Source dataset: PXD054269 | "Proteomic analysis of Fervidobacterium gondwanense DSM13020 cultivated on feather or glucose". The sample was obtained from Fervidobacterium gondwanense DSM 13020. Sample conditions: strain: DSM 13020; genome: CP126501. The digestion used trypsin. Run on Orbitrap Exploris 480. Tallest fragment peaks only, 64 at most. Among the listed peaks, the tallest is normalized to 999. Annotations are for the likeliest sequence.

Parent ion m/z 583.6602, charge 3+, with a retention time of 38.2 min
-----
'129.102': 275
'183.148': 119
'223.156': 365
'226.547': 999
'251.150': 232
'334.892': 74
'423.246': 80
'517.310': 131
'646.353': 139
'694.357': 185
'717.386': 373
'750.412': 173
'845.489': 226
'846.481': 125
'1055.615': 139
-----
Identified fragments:
517.310 → y(5)
646.353 → y(6) +E
717.386 → y(7) +A
845.489 → y(8) +K
423.246 → y(8)^2
1055.615 → y(10) +PL
251.150 → b(2) +HI
694.357 → b(7)
223.156 → a(2)
Best candidate: HIVGATDPLKAEAGTIR, strong
PTMs: none | Chemical formula: C76H129N23O24 | Monoisotopic mass: 1747.9581 Da | Precursor error: +0.4 ppm | Bonds covered: 6 of 16 | Protein's organism: Fervidobacterium gondwanense | Observed mass: 1747.959 Da